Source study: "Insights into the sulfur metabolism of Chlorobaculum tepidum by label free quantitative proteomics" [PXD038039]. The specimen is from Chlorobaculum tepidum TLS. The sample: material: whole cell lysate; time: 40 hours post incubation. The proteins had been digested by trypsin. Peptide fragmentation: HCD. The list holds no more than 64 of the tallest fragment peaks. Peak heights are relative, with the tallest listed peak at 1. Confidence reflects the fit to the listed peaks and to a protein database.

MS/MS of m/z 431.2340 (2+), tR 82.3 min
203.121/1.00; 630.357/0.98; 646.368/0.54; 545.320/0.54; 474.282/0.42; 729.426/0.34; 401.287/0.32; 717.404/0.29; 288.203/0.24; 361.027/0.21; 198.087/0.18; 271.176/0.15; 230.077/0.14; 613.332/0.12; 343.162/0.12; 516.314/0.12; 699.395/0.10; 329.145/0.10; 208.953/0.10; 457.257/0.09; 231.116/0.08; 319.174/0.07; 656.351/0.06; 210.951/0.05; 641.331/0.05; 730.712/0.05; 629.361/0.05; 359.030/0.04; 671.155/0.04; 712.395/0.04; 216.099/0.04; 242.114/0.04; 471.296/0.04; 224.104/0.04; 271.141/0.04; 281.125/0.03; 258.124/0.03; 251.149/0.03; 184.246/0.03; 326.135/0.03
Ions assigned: 288.203 = y2 +LR, 474.282 = y3 +W, 545.320 = y4 +A, 646.368 = y5 +T, 717.404 = y6 +A, 216.099 = b3 +GSA, 271.176 = y2-NH3, 457.257 = y3-NH3, 699.395 = y6-H2O, 198.087 = b3-H2O
Peptide call: GSATAWLR [99%]
Error: +3.5 ppm; Cleavages seen: 5 of 7
Another precursor seems to contribute: MVNDILR/2 at m/z 430.74, with 231.116 = b2, 401.287 = y3, 516.314 = y4, 630.357 = y5, 729.426 = y6